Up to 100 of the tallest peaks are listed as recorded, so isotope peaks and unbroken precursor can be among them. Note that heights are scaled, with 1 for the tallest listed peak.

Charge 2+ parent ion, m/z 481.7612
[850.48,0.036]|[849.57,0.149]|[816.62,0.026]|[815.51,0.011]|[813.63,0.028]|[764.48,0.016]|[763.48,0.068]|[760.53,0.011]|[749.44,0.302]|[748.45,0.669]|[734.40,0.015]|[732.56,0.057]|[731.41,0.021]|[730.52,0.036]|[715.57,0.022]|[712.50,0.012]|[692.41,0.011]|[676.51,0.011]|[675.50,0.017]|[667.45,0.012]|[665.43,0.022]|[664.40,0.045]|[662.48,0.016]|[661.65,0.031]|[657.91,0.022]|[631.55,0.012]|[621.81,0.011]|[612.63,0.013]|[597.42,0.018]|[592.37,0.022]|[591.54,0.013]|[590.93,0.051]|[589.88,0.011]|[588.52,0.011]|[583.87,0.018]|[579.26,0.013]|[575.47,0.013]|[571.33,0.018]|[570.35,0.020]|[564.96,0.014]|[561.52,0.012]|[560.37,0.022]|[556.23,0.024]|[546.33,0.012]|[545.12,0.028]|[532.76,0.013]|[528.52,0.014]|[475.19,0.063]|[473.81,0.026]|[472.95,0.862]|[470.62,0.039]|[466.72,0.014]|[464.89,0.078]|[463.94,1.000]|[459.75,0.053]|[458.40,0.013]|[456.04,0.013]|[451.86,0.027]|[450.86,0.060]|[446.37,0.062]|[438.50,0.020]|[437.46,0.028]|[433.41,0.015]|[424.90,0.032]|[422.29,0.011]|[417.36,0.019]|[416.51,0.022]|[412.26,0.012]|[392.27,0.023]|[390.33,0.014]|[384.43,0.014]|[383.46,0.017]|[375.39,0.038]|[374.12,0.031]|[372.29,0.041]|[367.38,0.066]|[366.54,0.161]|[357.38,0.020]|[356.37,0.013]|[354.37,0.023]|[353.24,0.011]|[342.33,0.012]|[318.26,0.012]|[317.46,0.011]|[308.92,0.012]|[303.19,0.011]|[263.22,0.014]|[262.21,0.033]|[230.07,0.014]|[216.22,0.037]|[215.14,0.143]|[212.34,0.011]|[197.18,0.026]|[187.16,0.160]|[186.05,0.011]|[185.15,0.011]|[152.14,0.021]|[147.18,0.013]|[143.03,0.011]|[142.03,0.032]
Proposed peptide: ITSTNAIDK, 99%
Modifications: none
Molecular formula: C40H71N11O16
Calculated monoisotopic mass: 961.5080 Da
Error: -0.2 ppm
Intensity explained: 46%
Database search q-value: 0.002
Measured neutral mass: 961.508 Da
Stretches of unproven order: S3-N5, A6-I7
Peak identities:
  262.21 y2
  446.37 y4
  748.45 y7
  849.57 y8
  215.14 b2
  816.62 b8
  357.38 y3-H2O
  730.52 y7-H2O
  197.18 b2-H2O
  570.35 b6-H2O
  187.16 a2
  472.95 prec-H2O++
  749.44 y7 13C
  850.48 y8 13C

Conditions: Organisms in this study: Bathymodiolus thermophilus and Bathymodiolus azoricus. The protease here was trypsin. Fragments were measured at unit resolution, so match them within 0.5 m/z.